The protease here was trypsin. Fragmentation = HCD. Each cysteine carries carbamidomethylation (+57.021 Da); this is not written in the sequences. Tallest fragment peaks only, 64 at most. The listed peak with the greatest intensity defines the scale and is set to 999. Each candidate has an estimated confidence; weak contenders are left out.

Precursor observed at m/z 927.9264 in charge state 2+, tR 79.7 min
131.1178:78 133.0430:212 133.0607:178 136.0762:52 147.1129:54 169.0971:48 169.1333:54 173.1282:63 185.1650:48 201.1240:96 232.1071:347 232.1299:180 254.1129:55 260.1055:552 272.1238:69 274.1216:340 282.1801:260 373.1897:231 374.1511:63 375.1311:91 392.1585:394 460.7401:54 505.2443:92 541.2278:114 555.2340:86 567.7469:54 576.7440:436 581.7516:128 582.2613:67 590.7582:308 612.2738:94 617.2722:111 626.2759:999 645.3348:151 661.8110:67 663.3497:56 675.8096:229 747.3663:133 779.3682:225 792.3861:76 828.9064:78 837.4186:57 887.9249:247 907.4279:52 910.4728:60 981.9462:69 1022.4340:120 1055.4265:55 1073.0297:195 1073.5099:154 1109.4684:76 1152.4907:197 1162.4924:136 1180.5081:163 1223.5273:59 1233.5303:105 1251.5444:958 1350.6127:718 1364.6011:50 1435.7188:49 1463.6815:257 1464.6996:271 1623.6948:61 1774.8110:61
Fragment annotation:
- y1 +N, 133.0607
- y2 +V, 232.1299
- y3 +C, 392.1585
- y4 +I, 505.2443
- b6, 663.3497
- b7 +E, 792.3861
- b9 +DD, 1022.4340
- b10 +S, 1109.4684
- b10++, 555.2340
- b11 +A, 1180.5081
- b11++, 590.7582
- b12 +A, 1251.5444
- b12++, 626.2759
- b13 +V, 1350.6127
- b13++, 675.8096
- b14 +I, 1463.6815
- y3-H2O, 374.1511
- y3-NH3, 375.1311
- b6-H2O, 645.3348
- b11-H2O, 1162.4924
- b11-H2O++, 581.7516
- b12-H2O, 1233.5303
- b12-H2O++, 617.2722
- a2, 169.1333
- int(TV-CO), 173.1282
- int(TV), 201.1240
- int(CV), 260.1055
- int(IC), 274.1216
- int(VIC), 373.1897
- C(cam) immonium, 133.0430
Likeliest peptide: VPTVEHEDDSAAVICVN (confidence 0.98)
Elemental formula: C77H123N21O30S | Intensity explained: 65% | Cleavages seen: 10 of 16 | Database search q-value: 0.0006 | Residues the ladder does not order: V1-H6